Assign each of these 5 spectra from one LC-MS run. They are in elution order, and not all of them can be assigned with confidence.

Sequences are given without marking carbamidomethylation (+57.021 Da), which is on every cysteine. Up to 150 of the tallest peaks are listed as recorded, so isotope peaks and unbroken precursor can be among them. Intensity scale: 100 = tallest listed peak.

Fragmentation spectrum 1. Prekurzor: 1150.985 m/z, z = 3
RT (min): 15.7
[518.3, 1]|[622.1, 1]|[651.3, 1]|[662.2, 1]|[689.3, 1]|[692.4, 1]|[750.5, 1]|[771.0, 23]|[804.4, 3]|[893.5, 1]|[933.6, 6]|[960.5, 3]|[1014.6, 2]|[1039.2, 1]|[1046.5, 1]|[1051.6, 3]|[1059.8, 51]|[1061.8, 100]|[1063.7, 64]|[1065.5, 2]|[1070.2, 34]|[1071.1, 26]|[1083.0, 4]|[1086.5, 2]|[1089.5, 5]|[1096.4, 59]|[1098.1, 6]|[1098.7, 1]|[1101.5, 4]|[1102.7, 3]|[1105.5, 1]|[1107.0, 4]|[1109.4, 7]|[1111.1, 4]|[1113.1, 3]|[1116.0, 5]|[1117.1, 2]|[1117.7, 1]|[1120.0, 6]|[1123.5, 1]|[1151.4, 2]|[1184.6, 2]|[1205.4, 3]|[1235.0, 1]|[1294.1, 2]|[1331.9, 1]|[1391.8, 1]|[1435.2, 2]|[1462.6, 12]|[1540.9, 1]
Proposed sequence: not identified

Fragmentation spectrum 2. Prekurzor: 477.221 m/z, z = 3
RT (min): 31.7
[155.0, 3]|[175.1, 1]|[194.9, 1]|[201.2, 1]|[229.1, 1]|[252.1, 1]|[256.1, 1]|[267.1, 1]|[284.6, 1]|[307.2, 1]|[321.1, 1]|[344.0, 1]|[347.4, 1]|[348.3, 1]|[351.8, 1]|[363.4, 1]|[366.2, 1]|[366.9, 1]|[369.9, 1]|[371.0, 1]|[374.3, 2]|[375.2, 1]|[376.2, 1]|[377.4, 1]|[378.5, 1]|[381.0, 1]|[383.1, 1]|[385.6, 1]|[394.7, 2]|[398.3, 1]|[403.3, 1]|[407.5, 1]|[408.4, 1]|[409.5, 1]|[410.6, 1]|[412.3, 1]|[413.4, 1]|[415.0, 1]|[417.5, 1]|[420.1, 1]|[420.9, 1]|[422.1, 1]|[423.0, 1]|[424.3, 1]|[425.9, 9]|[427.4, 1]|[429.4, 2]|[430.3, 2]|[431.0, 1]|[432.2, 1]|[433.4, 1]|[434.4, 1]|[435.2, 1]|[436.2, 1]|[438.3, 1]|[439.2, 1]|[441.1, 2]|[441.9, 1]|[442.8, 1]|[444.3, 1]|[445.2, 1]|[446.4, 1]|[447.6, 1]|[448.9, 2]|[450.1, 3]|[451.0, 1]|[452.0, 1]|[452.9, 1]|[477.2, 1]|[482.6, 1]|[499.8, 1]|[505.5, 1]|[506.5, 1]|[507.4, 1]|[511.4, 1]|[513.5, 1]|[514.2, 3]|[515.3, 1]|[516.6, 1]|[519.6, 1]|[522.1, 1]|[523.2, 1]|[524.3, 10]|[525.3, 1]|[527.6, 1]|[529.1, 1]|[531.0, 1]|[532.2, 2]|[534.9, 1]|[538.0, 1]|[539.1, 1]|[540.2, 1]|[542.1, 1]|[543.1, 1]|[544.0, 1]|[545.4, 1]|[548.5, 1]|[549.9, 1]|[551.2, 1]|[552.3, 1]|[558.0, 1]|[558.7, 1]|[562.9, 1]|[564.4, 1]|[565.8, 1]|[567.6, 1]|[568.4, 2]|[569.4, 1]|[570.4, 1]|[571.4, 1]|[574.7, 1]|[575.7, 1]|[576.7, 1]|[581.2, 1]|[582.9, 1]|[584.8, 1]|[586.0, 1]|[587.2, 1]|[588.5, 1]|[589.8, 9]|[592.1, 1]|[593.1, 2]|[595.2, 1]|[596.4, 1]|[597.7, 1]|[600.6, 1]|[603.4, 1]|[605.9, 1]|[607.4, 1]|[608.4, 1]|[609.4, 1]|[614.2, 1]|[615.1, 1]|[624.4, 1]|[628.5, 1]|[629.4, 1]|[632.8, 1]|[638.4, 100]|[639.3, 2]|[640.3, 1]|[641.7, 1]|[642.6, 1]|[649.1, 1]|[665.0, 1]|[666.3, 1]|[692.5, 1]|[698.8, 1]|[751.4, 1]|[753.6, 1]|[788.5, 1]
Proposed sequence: GPPMMGAGYGHGAAR (99%)
Mods: none; Cleavages seen: 6 of 14; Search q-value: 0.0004
Fragment annotation: y8++ (394.7), y9++ (430.3), y11++ (524.3), y12++ (589.8), y13++ (638.4), y13+++ (425.9), b2 (155.0), b5 (514.2), b5 M+1 (515.3)

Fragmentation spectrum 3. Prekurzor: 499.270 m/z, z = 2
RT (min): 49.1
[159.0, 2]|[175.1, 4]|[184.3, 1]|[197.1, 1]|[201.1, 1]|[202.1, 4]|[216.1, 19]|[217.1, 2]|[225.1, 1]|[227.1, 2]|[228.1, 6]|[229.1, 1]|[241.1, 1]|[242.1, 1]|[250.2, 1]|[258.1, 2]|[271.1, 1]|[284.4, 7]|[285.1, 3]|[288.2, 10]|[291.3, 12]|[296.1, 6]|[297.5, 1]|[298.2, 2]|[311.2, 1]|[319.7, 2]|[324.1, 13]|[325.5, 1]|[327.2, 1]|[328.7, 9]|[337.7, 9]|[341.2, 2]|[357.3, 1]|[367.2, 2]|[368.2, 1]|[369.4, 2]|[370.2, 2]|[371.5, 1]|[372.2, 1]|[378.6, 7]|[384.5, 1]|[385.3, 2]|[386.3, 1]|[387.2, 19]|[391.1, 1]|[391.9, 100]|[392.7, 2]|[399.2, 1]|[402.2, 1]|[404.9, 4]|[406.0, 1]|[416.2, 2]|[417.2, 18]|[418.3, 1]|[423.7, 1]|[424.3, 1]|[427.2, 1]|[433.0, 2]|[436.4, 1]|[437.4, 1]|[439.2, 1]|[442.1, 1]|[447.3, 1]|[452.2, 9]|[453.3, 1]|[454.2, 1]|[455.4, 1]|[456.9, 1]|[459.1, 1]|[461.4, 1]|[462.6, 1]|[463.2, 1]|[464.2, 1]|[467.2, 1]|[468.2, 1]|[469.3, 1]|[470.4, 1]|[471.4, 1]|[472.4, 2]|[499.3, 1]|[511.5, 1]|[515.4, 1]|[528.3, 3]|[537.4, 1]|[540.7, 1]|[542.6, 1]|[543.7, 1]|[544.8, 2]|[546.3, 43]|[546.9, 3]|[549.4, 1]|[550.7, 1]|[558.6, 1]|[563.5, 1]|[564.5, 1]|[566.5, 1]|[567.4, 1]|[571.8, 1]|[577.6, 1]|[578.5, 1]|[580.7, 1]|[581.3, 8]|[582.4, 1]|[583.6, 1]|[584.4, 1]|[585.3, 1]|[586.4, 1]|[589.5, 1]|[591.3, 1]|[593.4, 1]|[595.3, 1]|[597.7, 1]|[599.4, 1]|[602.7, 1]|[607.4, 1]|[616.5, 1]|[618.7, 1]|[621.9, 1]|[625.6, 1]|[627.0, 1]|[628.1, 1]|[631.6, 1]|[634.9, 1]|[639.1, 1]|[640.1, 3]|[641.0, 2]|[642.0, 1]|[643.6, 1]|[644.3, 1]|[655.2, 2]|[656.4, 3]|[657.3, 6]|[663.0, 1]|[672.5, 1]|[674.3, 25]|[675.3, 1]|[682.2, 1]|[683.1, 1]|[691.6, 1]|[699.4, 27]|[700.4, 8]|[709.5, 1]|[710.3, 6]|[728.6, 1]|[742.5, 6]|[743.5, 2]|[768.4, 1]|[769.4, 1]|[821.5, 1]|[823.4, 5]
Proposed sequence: (-17.03)-QLVQEELR (99%)
Mods: cyclisation to pyroglutamate on the N-terminus; Cleavages seen: 6 of 7; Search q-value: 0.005
Fragment annotation: y1 (175.1), y2 (288.2), y3 (417.2), y4 (546.3), y5 (674.3), y5++ (337.7), y6++ (387.2), b3 (324.1), b4 (452.2), b5 (581.3), b6 (710.3), b7 (823.4), y4-H2O (528.3), y5-H2O (656.4), y5-NH3 (657.3), y5-H2O++ (328.7), a3 (296.1), y3 M+1 (418.3), b4 M+1 (453.3), b5 M+1 (582.4), y5 M+1 (675.3)

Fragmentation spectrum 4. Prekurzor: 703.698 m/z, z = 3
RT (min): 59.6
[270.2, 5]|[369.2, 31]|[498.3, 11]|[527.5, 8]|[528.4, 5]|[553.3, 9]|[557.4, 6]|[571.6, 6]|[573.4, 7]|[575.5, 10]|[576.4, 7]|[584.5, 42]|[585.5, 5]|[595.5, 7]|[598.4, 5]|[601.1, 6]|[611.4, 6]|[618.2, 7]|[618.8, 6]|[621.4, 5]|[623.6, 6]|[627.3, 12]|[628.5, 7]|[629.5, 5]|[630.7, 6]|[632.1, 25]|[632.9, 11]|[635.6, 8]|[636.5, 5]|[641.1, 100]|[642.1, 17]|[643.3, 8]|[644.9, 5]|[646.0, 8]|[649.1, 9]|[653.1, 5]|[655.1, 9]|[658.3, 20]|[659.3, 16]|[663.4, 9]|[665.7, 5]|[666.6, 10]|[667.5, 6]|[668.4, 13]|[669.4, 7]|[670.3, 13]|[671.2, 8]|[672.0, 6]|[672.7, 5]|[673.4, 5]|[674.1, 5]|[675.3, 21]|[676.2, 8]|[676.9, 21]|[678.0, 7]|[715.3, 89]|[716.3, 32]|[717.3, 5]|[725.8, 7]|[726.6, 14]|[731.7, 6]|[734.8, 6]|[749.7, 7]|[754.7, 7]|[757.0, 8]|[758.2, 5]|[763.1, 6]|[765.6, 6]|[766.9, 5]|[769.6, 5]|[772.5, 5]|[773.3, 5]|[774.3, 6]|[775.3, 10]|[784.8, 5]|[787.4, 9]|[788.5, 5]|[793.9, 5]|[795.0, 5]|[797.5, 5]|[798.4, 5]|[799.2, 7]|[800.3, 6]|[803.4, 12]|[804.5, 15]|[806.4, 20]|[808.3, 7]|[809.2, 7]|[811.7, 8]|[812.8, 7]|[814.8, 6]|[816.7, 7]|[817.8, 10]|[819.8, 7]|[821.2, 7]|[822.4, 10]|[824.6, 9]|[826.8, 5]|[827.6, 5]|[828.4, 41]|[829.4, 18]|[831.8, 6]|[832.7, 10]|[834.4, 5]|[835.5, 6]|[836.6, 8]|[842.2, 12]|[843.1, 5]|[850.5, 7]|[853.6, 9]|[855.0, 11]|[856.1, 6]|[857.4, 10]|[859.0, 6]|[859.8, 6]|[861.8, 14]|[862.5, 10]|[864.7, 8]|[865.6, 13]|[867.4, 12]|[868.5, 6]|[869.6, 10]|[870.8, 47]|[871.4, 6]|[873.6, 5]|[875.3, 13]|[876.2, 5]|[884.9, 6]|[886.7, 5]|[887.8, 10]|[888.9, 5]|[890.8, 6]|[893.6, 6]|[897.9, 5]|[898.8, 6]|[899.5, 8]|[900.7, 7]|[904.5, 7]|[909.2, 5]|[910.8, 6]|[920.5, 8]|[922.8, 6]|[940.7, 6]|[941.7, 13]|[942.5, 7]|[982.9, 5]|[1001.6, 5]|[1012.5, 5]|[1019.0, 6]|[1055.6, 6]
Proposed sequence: IRPLNSDGSLNLLGCEPPR at M+1 (85%)
Mods: only the fixed ones; Cleavages seen: 8 of 18
Fragment annotation: y3 (369.2), y4 (498.3), y5 (658.3), y6 (715.3), y7 (828.4), y9 (1055.6), b2 (270.2), b11++ (584.5), b12++ (641.1), b16++ (870.8), b6-H2O (663.4), y6 M+1 (716.3), y7 M+1 (829.4)

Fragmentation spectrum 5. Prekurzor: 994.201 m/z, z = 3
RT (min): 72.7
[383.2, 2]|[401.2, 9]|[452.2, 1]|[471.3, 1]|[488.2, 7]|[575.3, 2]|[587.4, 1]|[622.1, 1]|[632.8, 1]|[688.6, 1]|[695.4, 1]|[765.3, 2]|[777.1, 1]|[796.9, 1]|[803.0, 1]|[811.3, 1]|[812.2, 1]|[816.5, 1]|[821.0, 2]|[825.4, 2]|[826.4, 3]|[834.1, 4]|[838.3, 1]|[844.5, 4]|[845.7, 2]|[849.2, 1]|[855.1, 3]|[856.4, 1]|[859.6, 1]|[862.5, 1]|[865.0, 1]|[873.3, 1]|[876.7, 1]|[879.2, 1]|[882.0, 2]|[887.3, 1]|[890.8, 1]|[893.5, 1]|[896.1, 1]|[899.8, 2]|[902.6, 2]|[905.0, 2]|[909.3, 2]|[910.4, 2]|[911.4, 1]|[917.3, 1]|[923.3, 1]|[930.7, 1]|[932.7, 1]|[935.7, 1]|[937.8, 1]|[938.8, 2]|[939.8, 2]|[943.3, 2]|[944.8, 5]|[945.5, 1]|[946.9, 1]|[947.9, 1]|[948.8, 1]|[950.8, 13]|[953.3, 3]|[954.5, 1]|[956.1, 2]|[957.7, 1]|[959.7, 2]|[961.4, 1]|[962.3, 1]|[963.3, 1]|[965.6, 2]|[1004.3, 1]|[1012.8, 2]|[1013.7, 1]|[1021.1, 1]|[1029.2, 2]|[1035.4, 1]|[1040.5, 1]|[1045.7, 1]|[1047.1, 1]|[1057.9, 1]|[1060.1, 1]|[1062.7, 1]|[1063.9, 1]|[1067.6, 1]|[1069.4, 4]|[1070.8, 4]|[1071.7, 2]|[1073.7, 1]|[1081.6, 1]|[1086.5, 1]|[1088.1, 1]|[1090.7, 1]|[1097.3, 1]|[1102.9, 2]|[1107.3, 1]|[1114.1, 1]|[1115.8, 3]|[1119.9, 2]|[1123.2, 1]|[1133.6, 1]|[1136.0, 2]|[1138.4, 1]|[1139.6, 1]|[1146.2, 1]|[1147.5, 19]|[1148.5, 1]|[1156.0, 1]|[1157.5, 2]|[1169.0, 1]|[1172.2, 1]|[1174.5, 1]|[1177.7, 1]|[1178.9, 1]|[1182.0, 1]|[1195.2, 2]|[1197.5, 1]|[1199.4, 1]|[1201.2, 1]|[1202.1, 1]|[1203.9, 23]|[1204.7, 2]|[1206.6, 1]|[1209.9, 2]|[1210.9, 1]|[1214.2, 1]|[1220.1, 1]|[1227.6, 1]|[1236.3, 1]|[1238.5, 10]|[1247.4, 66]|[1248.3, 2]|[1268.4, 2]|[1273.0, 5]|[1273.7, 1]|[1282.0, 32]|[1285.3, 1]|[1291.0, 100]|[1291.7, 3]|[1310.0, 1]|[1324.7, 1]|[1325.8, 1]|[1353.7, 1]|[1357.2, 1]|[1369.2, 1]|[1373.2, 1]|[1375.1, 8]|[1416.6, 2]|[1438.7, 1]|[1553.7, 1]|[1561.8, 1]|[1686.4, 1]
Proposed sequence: no confident match

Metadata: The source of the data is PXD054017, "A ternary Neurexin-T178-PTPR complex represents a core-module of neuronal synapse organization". Organisms in this study: Mus musculus and Rattus norvegicus. Recorded for this sample: material: brain membrane fraction; treatment: affinity purification with anti-XKR6; method: Orbitrap Elite, CID top10. Protease used: trypsin. These are CID spectra. Fragment tolerance: 0.5 m/z.